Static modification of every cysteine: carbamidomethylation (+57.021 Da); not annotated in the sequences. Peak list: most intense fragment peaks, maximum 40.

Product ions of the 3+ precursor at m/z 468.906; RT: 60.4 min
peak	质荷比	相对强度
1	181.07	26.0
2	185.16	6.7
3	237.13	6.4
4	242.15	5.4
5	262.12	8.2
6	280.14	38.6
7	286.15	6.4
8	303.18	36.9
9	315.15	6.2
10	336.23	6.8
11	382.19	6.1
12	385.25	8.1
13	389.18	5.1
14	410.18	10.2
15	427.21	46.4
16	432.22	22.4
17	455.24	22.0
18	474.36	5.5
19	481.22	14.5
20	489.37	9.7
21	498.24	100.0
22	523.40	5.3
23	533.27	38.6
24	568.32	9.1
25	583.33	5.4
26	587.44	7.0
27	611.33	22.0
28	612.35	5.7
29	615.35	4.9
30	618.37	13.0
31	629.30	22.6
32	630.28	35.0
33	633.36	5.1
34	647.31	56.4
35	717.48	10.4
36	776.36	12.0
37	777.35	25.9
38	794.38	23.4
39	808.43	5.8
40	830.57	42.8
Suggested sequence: [+43.0058]-HVFAIFNTEQR
Match probability: 99%
Competing matches: none
Modified residues: carbamylation on the N-terminus | Bond coverage: 9 of 10 | Protein match: Dynamin-2 (DNM2, P50570) | Residues: 584-594 | Species: Homo sapiens | Observed mass: 1403.696 Da | Stretches of unproven order: Q10-R11
Assignments:
b4: 498.24
y5: 647.31
b3: 427.21
b2: 280.14
y4: 533.27
y2: 303.18
y5-NH3: 630.28
b1: 181.07
y6-NH3: 777.35
y6: 794.38
y5-H2O: 629.30
y3: 432.22
b5: 611.33
y6-H2O: 776.36
internal-FN: 262.12
y2-NH3: 286.15
y5-H2O(2+): 315.15
a5: 583.33
y6-NH3(2+): 389.18

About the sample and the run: Organism(s): Homo sapiens. The sample: strain: BT-474; material: cultured breast cancer cells; extract: full proteome, hydrophilic strong anion exchange fractionation; fraction: 9. Protease for the digest: trypsin. Fragmented using HCD.